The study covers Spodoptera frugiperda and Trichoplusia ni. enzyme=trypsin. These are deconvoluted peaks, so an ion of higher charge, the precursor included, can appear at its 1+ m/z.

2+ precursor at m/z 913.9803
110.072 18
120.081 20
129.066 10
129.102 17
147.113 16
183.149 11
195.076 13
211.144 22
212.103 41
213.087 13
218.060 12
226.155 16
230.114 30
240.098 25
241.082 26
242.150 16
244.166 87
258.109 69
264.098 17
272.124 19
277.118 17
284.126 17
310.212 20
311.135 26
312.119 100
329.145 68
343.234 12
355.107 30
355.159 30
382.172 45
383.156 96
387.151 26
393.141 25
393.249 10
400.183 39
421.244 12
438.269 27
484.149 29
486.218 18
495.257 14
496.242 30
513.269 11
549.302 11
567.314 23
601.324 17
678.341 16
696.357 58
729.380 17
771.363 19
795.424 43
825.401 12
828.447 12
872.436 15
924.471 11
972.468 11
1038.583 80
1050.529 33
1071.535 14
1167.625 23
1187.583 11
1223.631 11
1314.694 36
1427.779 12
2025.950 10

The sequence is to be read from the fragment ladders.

Precursor m/z 913.9803, charge 2+, neutral mass 1825.946 Da.

The y series is read from the C-terminus and starts from water plus a proton (19.018):
y1 147.113: +128.095 = K
y2 244.166: +97.053 = P
y3 343.234: +99.068 = V
y5 601.324: +258.090 = perhaps E + E
y6 729.380: +128.056 = Q
y7 828.447: +99.067 = V
y9 1038.583: +210.136 = possibly L/I + P (order not shown)
y10 1167.625: +129.042 = E
y11 1314.694: +147.069 = F
y12 1427.779: +113.085 = L/I
Last y ion to whole peptide (MH+): 399.17 = a stretch of undetermined residues

Starting from a proton (1.007), the b series reads from the N-terminus:
b2 258.109: +257.102 = possibly A + W, or C(+57.02) + P, or E + Q (order not shown)
b3 329.145: +71.036 = A
b4 400.183: +71.038 = A
b5 513.269: +113.086 = L/I

Combined: (257.102 Da)AALFE(210.136 Da)VQ(258.090 Da)VPK. These steps give only the mass of each gap. Mass does not tell L from I, so L stands for either.

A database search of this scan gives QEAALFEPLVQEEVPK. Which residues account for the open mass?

Gap 257.102 -> QE (257.101)
Gap 210.136 -> PL (210.137)
Gap 258.090 -> EE (258.085)
Total: 1825.946 Da calculated, 1825.946 Da from the precursor.

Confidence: 0.99
Fragment matches: 147.113 (y1+) | 244.166 (y2+) | 343.234 (y3+) | 601.324 (y5+) | 729.380 (y6+) | 828.447 (y7+) | 1038.583 (y9+) | 1167.625 (y10+) | 1314.694 (y11+) | 1427.779 (y12+) | 258.109 (b2+) | 329.145 (b3+) | 400.183 (b4+) | 513.269 (b5+) | 129.102 (y1-H2O+) | 226.155 (y2-H2O+) | 240.098 (b2-H2O+) | 241.082 (b2-NH3+) | 311.135 (b3-H2O+) | 312.119 (b3-NH3+) | 382.172 (b4-H2O+) | 383.156 (b4-NH3+) | 495.257 (b5-H2O+) | 496.242 (b5-NH3+) | 771.363 (b7-H2O+) | 230.114 (a2+) | 183.149 (int(PL-CO)) | 211.144 (int(PL)) | 272.124 (int(EAA)) | 277.118 (int(FE)) | 310.212 (int(PLV)) | 387.151 (int(QEE)) | 438.269 (int(PLVQ)) | 486.218 (int(VQEE)) | 567.314 (int(PLVQE)) | 696.357 (int(PLVQEE)) | 120.081 (imm. F)